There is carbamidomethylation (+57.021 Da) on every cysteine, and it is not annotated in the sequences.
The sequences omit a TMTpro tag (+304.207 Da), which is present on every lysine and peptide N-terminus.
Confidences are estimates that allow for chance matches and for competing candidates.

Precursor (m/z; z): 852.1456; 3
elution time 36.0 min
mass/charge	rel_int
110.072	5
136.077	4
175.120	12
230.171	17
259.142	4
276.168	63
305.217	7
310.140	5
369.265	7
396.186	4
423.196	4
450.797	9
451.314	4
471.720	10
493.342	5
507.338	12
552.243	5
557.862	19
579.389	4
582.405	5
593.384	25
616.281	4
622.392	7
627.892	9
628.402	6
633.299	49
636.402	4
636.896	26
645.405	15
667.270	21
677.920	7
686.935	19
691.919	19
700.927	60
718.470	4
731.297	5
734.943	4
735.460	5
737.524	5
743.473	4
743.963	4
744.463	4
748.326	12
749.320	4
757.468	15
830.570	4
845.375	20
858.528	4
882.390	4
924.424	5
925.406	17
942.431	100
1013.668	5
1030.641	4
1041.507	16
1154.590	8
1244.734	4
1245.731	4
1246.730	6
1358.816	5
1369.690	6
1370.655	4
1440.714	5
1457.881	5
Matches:
1. KYLTASQLVPPDNQDTR - confident, 99%
Mods: only the fixed ones | Molecular formula: C100[13C]14H186N26[15N]4O35 | Calculated monoisotopic mass: 2553.4048 Da | Explained intensity: 77% | Bond coverage: 14 of 16 | Protein: Phosphatidylinositol 4-kinase alpha (Pi4ka, E9Q3L2) | Measured neutral mass: 2553.415 Da | Order taken from the database: N13-D15
Matched peaks: 175.120 [y1], 276.168 [y2], 633.299 [y5], 748.326 [y6], 845.375 [y7], 423.196 [y7++], 942.431 [y8], 471.720 [y8++], 1041.507 [y9], 1154.590 [y10], 1369.690 [y12], 1440.714 [y13], 737.524 [b1], 369.265 [b1++], 450.797 [b2++], 1013.668 [b3], 507.338 [b3++], 557.862 [b4++], 593.384 [b5++], 636.896 [b6++], 700.927 [b7++], 757.468 [b8++], 259.142 [y2-NH3], 731.297 [y6-NH3], 924.424 [y8-H2O], 925.406 [y8-NH3], 627.892 [b6-H2O++], 691.919 [b7-H2O++], 310.140 [int PPD], 552.243 [int PPDNQ], 667.270 [int PPDNQD], 136.077 [imm(Y)], 305.217 [tag ion]

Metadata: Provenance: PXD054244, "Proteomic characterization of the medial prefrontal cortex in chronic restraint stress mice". The sample comes from Mus musculus. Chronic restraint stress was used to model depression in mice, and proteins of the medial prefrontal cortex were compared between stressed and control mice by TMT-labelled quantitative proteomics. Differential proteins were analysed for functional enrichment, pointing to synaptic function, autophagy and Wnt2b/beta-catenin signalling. The sample: material: medial prefrontal cortex. The proteins were cleaved with trypsin. The instrument used was Orbitrap Fusion Lumos.